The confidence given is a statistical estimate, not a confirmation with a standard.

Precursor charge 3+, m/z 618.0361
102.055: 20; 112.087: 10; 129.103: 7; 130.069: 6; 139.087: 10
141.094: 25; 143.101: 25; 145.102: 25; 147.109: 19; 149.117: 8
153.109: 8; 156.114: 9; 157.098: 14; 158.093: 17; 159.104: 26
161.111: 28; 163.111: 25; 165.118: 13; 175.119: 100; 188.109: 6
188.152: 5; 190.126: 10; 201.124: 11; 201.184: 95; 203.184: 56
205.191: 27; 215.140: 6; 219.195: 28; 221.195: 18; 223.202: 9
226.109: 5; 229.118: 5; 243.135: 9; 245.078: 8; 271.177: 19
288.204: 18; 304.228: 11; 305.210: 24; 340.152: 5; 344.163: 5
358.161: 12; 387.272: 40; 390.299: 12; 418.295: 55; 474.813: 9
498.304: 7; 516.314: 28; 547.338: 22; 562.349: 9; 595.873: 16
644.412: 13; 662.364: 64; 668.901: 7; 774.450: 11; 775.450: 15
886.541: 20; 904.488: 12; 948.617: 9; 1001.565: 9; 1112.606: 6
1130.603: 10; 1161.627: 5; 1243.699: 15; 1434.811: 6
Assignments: 102.055 = imm E | 112.087 = imm R-NH3 | 158.093 = y1-NH3 | 175.119 = y1 | 271.177 = y2-NH3 | 288.204 = y2 | 305.210 = intact tag | 340.152 = internal-EDL-H2O | 358.161 = internal-EDL | 387.272 = y3 | 390.299 = a1 | 418.295 = b1 | 474.813 = y5^2 | 498.304 = y4-H2O | 516.314 = y4 | 547.338 = b2 | 595.873 = y7^2 | 662.364 = b3 | 668.901 = b6^2 | 774.450 = b8-NH3^2 | 775.450 = b4 | 904.488 = b5 | 948.617 = y5 | 1434.811 = y9
Putative peptide: (itraq8)-IEDLEK(itraq8)EVLR (0.99)
Modifications: an iTRAQ 8-plex tag on the N-terminus and an iTRAQ 8-plex tag on K6
Calculated mass: 1851.0927 Da
Bond coverage: 9 of 9
Source protein: PRKC apoptosis WT1 regulator protein (Pawr, Q62627)
Residues: 264-273
Observed mass: 1851.086 Da

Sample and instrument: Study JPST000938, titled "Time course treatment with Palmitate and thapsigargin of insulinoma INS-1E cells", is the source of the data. Sample: Rattus rattus. The sample: material: INS-1E insulinoma cells; strain: INS-1E. Cleaved with trypsin. Fragmentation by HCD; spectra measured on LTQ Orbitrap Velos.